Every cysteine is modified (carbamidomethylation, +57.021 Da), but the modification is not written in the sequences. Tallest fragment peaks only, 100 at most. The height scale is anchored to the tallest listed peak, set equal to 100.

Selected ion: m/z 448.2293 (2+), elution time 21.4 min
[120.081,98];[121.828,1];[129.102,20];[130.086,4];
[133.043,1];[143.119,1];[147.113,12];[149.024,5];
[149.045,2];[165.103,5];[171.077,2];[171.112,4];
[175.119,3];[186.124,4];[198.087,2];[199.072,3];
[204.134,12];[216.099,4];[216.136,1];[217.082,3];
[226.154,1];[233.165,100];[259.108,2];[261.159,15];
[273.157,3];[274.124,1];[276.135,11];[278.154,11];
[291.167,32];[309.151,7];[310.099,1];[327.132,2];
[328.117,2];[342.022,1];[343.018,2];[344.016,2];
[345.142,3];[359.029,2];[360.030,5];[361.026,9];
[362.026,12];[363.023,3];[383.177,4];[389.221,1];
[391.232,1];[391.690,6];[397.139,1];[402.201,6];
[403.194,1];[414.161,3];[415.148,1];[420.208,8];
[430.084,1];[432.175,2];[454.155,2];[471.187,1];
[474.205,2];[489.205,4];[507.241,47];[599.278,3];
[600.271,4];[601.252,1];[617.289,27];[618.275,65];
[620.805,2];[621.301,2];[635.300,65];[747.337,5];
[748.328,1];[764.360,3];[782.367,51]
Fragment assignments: 147.113 y1 | 204.134 y2 | 291.167 y3 | 420.208 y4 | 507.241 y5 | 635.300 y6 | 782.367 y7 | 391.690 y7^2+ | 261.159 b2 | 389.221 b3 | 129.102 y1-18 | 130.086 y1-17 | 186.124 y2-18 | 273.157 y3-18 | 402.201 y4-18 | 617.289 y6-18 | 618.275 y6-17 | 309.151 y6-18^2+ | 764.360 y7-18 | 383.177 y7-17^2+ | 233.165 a2 | 198.087 int QS-18 | 199.072 int SE-18 | 216.099 int QS | 217.082 int SE | 276.135 int FQ | 327.132 int QSE-18 | 345.142 int QSE | 432.175 int QSES | 120.081 immonium F
Plausible peptides:
* LFQSESGK | near certain, 99%
Formula: C39H62N10O14
Error: -0.7 ppm
Share of listed intensity explained: 84%
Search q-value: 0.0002
Order taken from the database: none

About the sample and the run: Organism: Dicentrarchus labrax. Digest: trypsin. Tandem mass spectra were obtained on Orbitrap Exploris 480.